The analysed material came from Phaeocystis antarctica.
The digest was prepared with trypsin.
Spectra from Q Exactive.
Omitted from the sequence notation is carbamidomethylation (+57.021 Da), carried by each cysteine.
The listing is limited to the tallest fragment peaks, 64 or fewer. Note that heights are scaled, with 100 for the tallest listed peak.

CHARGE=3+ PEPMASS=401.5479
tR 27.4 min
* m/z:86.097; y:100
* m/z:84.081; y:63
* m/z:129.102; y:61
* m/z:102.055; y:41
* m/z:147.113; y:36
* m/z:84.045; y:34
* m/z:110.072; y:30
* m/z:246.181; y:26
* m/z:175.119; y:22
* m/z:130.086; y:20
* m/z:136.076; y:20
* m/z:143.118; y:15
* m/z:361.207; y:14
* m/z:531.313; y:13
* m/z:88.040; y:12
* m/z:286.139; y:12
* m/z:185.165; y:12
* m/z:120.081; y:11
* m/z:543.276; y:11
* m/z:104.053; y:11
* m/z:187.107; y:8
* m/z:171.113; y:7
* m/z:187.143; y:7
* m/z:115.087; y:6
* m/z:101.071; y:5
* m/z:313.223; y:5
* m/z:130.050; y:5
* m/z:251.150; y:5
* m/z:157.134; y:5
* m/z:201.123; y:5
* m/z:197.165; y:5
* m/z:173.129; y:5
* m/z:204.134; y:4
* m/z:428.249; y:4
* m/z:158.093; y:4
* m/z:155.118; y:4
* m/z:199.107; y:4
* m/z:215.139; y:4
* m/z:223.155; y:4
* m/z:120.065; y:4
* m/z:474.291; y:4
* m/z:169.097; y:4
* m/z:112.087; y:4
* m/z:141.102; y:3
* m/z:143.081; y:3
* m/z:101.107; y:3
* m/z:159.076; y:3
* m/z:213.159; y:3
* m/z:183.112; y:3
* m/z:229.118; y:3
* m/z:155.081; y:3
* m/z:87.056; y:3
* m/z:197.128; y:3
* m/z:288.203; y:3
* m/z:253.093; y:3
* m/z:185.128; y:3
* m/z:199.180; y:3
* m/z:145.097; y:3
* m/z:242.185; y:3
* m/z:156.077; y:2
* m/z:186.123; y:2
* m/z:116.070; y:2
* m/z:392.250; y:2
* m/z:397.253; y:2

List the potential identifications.
1. KIADDEGIDVK (0.99)

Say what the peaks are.
84.045 imm E-H2O, 84.081 imm K-NH3, 86.097 imm L/I, 88.040 imm D, 101.107 a1, 102.055 imm E, 129.102 y1-H2O, 130.086 y1-NH3, 147.113 y1, 242.185 b2, 246.181 y2, 286.139 internal-GID, 313.223 b3, 361.207 y3, 428.249 b4, 474.291 y4, 531.313 y5, 543.276 b5

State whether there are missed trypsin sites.
1 altogether: after K1.

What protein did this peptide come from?
Mesencephalic astrocyte-derived neurotrophic factor homolog (PANT1444_LOCUS14308, A0A7S0EWZ5), residues 147 to 157.